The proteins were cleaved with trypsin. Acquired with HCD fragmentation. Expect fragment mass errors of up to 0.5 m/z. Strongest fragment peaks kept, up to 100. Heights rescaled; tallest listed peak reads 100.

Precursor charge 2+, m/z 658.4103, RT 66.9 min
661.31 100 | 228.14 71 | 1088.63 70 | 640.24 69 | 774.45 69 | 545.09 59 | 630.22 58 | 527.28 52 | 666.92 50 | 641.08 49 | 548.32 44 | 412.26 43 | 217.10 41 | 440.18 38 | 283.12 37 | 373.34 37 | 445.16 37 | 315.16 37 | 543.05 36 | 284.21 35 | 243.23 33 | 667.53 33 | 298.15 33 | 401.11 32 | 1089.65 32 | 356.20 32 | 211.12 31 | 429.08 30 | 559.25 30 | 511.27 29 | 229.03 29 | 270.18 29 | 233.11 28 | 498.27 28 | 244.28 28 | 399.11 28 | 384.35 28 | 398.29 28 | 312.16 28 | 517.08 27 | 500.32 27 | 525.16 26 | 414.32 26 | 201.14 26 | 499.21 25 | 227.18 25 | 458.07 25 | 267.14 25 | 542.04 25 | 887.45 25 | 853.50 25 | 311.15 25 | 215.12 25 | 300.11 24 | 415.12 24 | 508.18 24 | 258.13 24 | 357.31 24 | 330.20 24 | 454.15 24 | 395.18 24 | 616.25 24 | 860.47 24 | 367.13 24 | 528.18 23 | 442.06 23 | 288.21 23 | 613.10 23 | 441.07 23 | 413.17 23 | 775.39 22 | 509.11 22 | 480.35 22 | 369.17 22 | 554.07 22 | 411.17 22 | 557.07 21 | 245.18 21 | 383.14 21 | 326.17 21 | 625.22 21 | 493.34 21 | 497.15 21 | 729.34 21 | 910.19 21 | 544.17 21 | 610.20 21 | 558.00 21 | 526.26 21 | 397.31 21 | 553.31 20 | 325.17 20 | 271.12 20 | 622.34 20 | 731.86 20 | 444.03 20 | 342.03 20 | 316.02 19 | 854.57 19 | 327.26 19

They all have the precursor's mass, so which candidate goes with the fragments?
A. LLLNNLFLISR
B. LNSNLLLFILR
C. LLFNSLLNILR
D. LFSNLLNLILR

Answer: B (LNSNLLLFILR). In terms of matched b and y ions, the counts are 4 for A, 13 for B, 7 for C and 5 for D.

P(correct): 99%
Assigned peaks:
661.31 y5+
228.14 b2+
1088.63 y9+
774.45 y6+
545.09 y9++
548.32 y4+
315.16 b3+
401.11 y3+
1089.65 y9+ M+1
429.08 b4+
270.18 y2-H2O+
887.45 y7+ or a8+
288.21 y2+
775.39 y6+ M+1
411.17 b4-H2O+